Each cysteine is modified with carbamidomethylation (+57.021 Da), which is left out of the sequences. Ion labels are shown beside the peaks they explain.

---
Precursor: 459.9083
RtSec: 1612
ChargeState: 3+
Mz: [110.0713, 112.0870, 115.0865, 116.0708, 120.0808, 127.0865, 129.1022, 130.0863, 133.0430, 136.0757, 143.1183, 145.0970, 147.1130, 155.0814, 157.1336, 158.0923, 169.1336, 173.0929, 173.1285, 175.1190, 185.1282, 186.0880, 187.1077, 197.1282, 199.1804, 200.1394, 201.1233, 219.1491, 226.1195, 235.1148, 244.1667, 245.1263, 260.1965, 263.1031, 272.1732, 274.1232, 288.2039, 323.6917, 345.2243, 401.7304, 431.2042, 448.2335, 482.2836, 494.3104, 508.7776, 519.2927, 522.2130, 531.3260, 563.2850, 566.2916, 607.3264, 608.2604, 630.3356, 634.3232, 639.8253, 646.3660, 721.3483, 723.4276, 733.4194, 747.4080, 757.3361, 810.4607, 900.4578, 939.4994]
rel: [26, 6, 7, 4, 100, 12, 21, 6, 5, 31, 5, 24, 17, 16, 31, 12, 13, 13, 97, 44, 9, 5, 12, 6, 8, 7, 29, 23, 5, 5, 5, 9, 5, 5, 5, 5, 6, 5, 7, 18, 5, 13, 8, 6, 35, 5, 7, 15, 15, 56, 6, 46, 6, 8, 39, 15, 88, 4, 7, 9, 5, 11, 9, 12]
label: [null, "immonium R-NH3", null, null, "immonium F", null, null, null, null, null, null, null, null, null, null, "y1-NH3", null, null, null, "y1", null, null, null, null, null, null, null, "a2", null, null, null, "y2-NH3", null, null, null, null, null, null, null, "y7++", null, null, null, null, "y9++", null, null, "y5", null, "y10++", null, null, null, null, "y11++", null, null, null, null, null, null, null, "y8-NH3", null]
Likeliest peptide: VFDVDRDGVLSR
How sure: 99%
Calculated monoisotopic mass: 1376.7048 Da; Mass error: -1.3 ppm; Intensity explained: 33%; Backbone bonds with an ion: 6 of 11; Protein's organism: Homo sapiens; Precursor neutral mass: 1376.703 Da; Order not fixed by the main ion series: V4-D5, R6-D7, G8-S11

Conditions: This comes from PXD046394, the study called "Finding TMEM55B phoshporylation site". Sample: Homo sapiens. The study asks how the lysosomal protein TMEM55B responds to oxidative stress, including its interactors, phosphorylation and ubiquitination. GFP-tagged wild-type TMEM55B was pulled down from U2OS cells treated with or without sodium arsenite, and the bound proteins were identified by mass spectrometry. The sample: strain: U2OS; material: cells; genotype: TMEM55B wild type-GFP expression (adenovirus); treatment: sodium arsenite; dose: 300 µM; time: 2 h; extract: GFP pull-down, gel band, chymotrypsin digest. MS2 spectra: HCD, acquired on Orbitrap Fusion Lumos.